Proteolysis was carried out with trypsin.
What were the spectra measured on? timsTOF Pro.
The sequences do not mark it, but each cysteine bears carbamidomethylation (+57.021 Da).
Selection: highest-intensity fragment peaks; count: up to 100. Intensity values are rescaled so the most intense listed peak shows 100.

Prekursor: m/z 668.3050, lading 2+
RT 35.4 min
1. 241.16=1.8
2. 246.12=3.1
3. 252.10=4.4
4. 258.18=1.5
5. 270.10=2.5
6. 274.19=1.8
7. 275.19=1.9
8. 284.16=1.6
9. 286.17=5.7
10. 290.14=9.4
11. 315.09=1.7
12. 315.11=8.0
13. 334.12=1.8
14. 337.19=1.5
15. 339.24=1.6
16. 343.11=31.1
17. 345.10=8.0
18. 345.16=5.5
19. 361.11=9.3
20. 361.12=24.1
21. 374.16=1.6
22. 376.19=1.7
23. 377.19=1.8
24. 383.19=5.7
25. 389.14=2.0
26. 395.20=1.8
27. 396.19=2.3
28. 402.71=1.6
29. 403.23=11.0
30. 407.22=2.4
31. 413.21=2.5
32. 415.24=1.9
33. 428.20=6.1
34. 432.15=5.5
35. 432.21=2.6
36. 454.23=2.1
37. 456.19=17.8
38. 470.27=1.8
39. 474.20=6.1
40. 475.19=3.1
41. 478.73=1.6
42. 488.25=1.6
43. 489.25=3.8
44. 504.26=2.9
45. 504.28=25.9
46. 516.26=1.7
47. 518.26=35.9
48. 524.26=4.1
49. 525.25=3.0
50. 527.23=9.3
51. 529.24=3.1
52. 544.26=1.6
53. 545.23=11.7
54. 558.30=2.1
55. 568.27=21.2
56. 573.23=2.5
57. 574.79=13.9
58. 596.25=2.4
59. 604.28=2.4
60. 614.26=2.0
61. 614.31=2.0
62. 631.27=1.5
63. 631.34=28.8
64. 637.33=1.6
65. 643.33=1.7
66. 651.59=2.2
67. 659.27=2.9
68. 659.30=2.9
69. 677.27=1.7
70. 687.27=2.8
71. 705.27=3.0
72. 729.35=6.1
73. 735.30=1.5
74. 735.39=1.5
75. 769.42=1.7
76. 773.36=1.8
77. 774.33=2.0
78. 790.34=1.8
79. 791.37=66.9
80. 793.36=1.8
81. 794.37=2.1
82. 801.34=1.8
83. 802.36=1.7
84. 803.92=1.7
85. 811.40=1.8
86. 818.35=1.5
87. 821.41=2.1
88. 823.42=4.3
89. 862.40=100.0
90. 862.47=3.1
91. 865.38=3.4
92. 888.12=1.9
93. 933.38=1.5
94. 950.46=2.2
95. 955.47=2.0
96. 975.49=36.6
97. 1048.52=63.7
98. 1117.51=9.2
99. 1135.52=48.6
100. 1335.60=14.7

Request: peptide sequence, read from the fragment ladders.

A neutral mass of 1334.595 Da follows from the precursor at m/z 668.3050 with charge 2+.

y series, reading in from the C-terminus, initial value water plus a proton (19.018):
y2 290.14: +271.12 = a gap (could be D + R, in either order)
y3 403.23: +113.09 = L/I
y4 518.26: +115.03 = D
y5 631.34: +113.08 = L/I
y6 791.37: +160.03 = C(+57.02)
y7 862.40: +71.03 = A
y8 975.49: +113.09 = L/I
y9 1135.52: +160.03 = C(+57.02)
Remaining mass between the last y ion and MH+: 200.08 = a gap (could be A + E, in either order)

Take a proton (1.007) as the start and read the b series from the N-terminus:
b ion 361.12: +360.11 = residues not identified by this step
b ion 474.20: +113.08 = L/I
b ion 545.23: +71.03 = A
b ion 705.27: +160.04 = C(+57.02)
b ion 818.35: +113.08 = L/I
b ion 933.38: +115.03 = D
Subtracting water and the last b ion from MH+: 384.21 = residues not identified by this step

So far the sequence reads {200.08}CLACLDL{271.12}, with masses in place of the unread parts. Any L could be I.

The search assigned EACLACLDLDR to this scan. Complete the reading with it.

Gap 200.08 -> EA (200.080)
Gap 271.12 -> DR (271.128)
Peptide mass: 1334.596 Da (calculated).

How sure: 99%
Peak annotations:
862.40,y7
791.37,y6
1135.52,y9
975.49,y8
518.26,y4
343.11,b3-H2O
631.34,y5
361.12,b3
568.27,y9++
456.19,b4-H2O
1335.60,prec
545.23,b5
403.23,y3
290.14,y2
527.23,b5-H2O
1117.51,y9-H2O
474.20,b4
345.16,int ACL
705.27,b6
659.30,prec-H2O++
687.27,b6-H2O
396.19,y6++
774.33,y6-NH3
614.31,y5-NH3
773.36,y6-H2O
677.27,a6
488.25,y8++
933.38,b8
818.35,b7